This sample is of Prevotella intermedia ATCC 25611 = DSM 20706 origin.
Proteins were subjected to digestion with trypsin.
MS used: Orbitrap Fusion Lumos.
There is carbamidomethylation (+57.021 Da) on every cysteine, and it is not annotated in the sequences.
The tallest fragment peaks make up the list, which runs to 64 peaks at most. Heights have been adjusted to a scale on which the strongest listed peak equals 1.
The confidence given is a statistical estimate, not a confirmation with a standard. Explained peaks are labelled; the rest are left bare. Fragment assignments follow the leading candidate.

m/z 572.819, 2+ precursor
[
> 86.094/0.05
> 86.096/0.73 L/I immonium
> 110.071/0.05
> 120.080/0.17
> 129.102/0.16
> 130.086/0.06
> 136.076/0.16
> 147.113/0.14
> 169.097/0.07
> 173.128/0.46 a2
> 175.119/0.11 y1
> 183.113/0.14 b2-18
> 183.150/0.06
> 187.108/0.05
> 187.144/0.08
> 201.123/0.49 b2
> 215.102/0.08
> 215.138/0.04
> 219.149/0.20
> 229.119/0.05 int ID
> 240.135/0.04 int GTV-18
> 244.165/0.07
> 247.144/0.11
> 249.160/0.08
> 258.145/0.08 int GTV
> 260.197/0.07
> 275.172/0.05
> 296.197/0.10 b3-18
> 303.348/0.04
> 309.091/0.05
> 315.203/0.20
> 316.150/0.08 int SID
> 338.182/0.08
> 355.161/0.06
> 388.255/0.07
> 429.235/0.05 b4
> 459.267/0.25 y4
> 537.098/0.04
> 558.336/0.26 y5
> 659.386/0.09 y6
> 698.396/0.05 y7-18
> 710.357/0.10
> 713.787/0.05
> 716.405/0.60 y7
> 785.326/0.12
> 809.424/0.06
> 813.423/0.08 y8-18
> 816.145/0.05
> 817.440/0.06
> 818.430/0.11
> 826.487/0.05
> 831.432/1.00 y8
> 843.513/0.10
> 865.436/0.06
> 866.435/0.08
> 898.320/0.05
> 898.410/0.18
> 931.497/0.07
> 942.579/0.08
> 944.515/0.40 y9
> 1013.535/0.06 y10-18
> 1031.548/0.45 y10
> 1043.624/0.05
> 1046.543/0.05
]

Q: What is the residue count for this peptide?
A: Number of residues: 11.

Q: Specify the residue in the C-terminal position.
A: Arginine, i.e. R.

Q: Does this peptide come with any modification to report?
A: Negative.

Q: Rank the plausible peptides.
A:
  ISIDGTVGNIR [near certain, 99%]

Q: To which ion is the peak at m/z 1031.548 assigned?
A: Ion y10 is the peak at m/z 1031.548: the last 10 residues (SIDGTVGNIR), charge 1+.

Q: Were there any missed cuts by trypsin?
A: The peptide contains none.